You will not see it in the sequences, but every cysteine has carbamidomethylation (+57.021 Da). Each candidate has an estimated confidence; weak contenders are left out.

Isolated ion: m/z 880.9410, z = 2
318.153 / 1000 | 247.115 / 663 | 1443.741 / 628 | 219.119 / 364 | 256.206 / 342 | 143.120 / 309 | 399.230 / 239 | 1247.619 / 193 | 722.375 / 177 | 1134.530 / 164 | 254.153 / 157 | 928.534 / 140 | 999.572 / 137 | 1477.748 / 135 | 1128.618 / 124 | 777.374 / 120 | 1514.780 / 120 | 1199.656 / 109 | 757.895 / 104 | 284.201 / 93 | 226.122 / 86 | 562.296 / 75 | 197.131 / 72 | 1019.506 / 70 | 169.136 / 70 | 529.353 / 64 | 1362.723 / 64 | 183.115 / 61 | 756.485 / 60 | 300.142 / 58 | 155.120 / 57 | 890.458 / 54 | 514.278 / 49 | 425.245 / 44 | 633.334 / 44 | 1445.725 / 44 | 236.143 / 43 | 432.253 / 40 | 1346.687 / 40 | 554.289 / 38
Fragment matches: 318.15 [b3]; 247.12 [b2]; 1443.74 [y13]; 219.12 [a2]; 1247.62 [y11]; 722.38 [y13++]; 1134.53 [y10]; 254.15 [b3-CH4SO]; 777.37 [y7]; 1514.78 [y14]; 757.90 [y14++]; 197.13 [int. PV]; 1019.51 [y9]; 169.14 [int. PV-CO]; 183.12 [b2-CH4SO]; 300.14 [b3-H2O]; 890.46 [y8]; 514.28 [b5]; 425.25 [int. PVLD]; 432.25 [y4]; 1346.69 [y12]; 554.29 [int. PVLDE]
First choice: M[+15.9949]VAPVLDEISEELGDK - 90%
Modified residues: oxidation on M1 | Formula: C75H125N17O29S | Mass error: +7.1 ppm | Source protein: Thioredoxin (trxA, A0A1D2K295) | Location: 35-50 | Species: Brochothrix thermosphacta | Neutral mass: 1759.867 Da | Order not shown by the fragments: M1-V2, S10-E12, L13-K16

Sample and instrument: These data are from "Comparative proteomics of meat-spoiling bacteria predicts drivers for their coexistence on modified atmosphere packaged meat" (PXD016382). Proteins were proteolysed with trypsin. The mass spectrometer used was Q Exactive HF-X, with HCD as the fragmentation method.